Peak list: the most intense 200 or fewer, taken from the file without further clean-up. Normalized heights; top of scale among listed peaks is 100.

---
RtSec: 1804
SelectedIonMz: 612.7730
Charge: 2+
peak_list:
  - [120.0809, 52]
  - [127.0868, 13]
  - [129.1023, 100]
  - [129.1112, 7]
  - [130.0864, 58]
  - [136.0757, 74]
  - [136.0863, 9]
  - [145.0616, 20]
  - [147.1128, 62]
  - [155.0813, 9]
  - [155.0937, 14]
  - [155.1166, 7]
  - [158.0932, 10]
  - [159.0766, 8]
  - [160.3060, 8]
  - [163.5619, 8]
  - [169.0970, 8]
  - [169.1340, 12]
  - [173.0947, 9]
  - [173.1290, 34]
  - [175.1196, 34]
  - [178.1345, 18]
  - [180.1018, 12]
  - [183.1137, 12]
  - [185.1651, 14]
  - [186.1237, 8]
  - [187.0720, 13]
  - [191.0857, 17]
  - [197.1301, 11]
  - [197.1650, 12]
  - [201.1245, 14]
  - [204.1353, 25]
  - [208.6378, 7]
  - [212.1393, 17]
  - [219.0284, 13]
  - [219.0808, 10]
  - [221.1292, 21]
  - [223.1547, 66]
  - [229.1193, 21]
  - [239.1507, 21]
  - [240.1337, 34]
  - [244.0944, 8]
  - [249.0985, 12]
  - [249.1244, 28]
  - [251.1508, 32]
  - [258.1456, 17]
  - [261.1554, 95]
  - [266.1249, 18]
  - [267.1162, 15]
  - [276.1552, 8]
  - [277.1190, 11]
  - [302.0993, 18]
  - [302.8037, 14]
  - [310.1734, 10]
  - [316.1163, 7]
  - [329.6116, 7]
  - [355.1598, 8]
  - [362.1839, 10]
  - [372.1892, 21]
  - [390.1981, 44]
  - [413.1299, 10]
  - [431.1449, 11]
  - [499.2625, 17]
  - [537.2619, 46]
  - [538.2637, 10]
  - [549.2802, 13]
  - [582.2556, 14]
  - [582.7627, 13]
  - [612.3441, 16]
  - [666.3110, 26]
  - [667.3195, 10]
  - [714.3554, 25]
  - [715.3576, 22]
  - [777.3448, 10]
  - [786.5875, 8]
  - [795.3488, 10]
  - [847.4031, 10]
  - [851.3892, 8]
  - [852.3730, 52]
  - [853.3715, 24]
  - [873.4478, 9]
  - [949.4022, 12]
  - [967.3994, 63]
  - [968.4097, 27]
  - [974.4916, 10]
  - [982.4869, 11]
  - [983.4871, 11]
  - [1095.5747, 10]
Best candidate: GSIDGEEFEGGK
Match probability: 0.99
Explained intensity: 48%
Organism: Proteus mirabilis
Precursor neutral mass: 1223.531 Da
Termini: one end was not made by the enzyme
Matched peaks: immonium F = 120.0809; y1-H2O = 129.1023; y1-NH3 = 130.0864; b2 = 145.0616; y1 = 147.1128; y2-H2O = 186.1237; y2 = 204.1353; b3-H2O = 240.1337; internal-EGG = 244.0944; b3 = 258.1456; y3 = 261.1554; internal-DGE = 302.0993; internal-GEE = 316.1163; b4-H2O = 355.1598; y4-H2O = 372.1892; y4 = 390.1981; y5 = 537.2619; y5+i = 538.2637; y6 = 666.3110; y6+i = 667.3195; y7-H2O = 777.3448; y7 = 795.3488; y8 = 852.3730; y8+i = 853.3715; y9-H2O = 949.4022; y9 = 967.3994; y9+i = 968.4097

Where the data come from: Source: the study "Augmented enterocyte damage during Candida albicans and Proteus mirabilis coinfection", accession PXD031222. Species listed for the study: Candida albicans and Proteus mirabilis HI4320. Experimental condition: strain: HI4320; medium: KBM cell culture medium; treatment: none (unconditioned medium); time: 5 h. Enzyme: trypsin. Acquisition was done on Q Exactive HF.